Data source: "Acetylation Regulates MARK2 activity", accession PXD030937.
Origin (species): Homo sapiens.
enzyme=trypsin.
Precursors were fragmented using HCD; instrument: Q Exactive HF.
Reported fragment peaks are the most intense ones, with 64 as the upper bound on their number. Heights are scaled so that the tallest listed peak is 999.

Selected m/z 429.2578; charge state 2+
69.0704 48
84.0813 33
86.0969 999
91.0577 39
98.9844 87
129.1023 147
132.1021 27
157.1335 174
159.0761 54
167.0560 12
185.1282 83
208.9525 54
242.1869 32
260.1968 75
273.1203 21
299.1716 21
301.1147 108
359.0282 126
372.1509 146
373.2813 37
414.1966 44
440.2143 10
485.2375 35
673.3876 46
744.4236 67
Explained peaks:
- L/I immonium, 86.10
- a(2)+, 157.13
- int. ANE[Carbamidomethyl], 372.15
- int. NE[Carbamidomethyl], 301.11
- b(2)+, 185.13
- y(2)+, 260.20
- y(6)+, 744.42
- y(5)+, 673.39
- int. NE[Carbamidomethyl]L, 414.20
- y(3)+, 373.28
- b(4)+, 485.24
- K-NH3 immonium, 84.08
- y(2)-H2O+, 242.19
- y(1)+, 132.10
- int. NE[Carbamidomethyl]-CO, 273.12
- b(3)+, 299.17
Call: IANE[Carbamidomethyl]LKL - very likely, 90%
Modifications: carbamidomethylation on E4
Molecular formula: C38H68N10O12
Calculated mass: 856.5018 Da
Precursor error: -0.9 ppm
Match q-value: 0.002
Measured neutral mass: 856.501 Da